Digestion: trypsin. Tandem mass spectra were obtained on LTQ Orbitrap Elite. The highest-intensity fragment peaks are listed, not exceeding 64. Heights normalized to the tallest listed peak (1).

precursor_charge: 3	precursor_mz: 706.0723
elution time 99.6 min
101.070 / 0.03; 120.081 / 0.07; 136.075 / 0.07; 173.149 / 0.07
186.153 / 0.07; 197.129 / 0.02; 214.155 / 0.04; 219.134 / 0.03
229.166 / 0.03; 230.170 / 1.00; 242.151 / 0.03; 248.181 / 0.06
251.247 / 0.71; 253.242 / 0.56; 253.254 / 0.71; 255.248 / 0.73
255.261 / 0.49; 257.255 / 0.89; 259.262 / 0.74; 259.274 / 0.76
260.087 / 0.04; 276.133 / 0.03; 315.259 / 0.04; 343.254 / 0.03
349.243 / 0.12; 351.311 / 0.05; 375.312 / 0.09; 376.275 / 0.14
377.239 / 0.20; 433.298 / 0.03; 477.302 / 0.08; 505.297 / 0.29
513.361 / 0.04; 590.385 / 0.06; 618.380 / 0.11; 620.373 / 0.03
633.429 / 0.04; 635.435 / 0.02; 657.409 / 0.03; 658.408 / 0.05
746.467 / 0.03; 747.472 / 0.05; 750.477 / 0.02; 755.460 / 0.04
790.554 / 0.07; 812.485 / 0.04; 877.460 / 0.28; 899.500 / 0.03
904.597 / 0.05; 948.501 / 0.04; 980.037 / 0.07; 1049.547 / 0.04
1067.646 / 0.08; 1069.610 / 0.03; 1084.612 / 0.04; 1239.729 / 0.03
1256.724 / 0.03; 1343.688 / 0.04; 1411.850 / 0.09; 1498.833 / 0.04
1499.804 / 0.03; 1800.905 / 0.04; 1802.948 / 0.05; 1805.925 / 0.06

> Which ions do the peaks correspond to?
y1 +K(tmt) at 376.275, y3 +GK(tmt) at 790.554, y4 +N at 904.597, y7++ +ATY at 620.373, y10 +SGD at 1498.833, b1 +(tmt)-F at 377.239, b2 +Q at 505.297, b3 +L at 618.380, b6 +SGD at 877.460, b7 +A at 948.501, b8 +T at 1049.547, a1 at 349.243, a2 at 477.302, a3 at 590.385, immonium Q at 101.070, immonium F at 120.081, immonium Y at 136.075, tag ion at 230.170

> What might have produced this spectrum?
(tmt)-FQLSGDATYNGK(tmt)K(tmt)
Estimated probability: 0.99
Alternative assignments: none found

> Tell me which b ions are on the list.
b1, b2, b3, b6, b7 and b8.

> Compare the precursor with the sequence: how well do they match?
The mass error is +0.8 ppm, as the calculated m/z is 706.0717.